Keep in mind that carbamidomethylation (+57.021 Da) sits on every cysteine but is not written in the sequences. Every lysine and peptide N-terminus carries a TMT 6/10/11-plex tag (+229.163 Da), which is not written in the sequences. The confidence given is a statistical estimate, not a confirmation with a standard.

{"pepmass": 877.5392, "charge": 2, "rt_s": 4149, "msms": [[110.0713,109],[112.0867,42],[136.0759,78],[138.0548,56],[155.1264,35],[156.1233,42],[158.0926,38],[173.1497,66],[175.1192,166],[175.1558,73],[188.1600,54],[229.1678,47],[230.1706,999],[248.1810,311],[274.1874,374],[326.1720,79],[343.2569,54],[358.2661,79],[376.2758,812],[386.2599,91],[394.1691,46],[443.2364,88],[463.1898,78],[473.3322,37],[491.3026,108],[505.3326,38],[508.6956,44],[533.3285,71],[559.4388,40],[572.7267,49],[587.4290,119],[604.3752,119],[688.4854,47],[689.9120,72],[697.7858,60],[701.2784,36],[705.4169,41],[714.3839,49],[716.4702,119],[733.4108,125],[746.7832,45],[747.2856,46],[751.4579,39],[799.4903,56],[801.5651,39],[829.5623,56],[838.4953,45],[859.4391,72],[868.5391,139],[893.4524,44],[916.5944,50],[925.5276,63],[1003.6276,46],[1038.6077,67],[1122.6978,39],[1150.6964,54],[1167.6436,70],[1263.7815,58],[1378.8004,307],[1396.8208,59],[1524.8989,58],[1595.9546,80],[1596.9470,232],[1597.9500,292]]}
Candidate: KELSSFIDK (prob. 99%)
Modifications: only the fixed ones | Formula: C72[13C]12H139N14[15N]3O22 | Precursor error: +2.5 ppm | Matched intensity: 51% | Backbone bonds with an ion: 8 of 8 | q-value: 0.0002 | Organism: Canis lupus | Precursor neutral mass: 1753.064 Da
Ions assigned:
230.1706,intact tag
376.2758,y1+
1378.8004,b8+
868.5391,p-H2O++
604.3752,y3+
716.4702,b2+
587.4290,b1+
491.3026,y2+
358.2661,y1-H2O+
689.9120,b8++
1167.6436,y8+
1038.6077,y7+
925.5276,y6+
1263.7815,b7+
829.5623,b3+
1150.6964,b6+
916.5944,b4+
688.4854,a2+
1003.6276,b5+
838.4953,y5+
559.4388,a1+
751.4579,y4+
801.5651,a3+
1122.6978,a6+

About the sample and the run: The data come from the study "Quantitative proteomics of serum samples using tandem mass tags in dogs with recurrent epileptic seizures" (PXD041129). The sample analysed here came from Canis lupus. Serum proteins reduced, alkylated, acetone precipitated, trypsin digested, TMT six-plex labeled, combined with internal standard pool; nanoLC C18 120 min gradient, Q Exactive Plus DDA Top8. Conditions of this sample: material: serum. Cleaved with trypsin.